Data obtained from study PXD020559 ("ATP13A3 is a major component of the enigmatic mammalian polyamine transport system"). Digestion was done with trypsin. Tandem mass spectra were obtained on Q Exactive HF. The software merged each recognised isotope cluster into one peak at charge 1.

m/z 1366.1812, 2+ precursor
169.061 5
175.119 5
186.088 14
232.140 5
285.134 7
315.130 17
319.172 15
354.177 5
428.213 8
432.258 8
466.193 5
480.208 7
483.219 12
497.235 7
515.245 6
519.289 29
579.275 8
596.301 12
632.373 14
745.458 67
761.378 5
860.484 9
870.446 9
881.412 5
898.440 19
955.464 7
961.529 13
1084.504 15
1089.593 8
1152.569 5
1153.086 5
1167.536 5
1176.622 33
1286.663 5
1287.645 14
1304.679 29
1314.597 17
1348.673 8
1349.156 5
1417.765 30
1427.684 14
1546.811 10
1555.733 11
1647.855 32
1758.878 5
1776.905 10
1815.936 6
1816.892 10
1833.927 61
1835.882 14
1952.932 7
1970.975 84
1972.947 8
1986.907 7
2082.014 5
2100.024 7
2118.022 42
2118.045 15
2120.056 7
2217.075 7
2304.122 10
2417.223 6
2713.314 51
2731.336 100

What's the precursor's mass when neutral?
Neutral mass = 2 × (m/z − 1.00728) = 2730.348 Da.

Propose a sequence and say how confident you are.
1) NAELSVFHGETEIQSQTDLLSLSGR - 99%

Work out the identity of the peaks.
[(175.119, "y1"), (232.140, "y2"), (319.172, "y3"), (432.258, "y4"), (519.289, "y5"), (632.373, "y6"), (745.458, "y7"), (860.484, "y8"), (961.529, "y9"), (1089.593, "y10"), (1176.622, "y11"), (1304.679, "y12"), (1417.765, "y13"), (1546.811, "y14"), (1647.855, "y15"), (1776.905, "y16"), (1833.927, "y17"), (1970.975, "y18"), (2118.045, "y19"), (2304.122, "y21"), (1152.569, "y21^2"), (2417.223, "y22"), (186.088, "b2"), (315.130, "b3"), (428.213, "b4"), (515.245, "b5"), (761.378, "b7"), (898.440, "b8"), (955.464, "b9"), (1084.504, "b10"), (1314.597, "b12"), (1427.684, "b13"), (1555.733, "b14"), (1986.907, "b18"), (1286.663, "y12-H2O"), (1287.645, "y12-NH3"), (1758.878, "y16-H2O"), (1816.892, "y17-NH3"), (169.061, "b2-NH3"), (497.235, "b5-H2O"), (596.301, "b6-H2O"), (881.412, "b8-NH3"), (1167.536, "b11-H2O"), (870.446, "a8"), (285.134, "internal-FH")]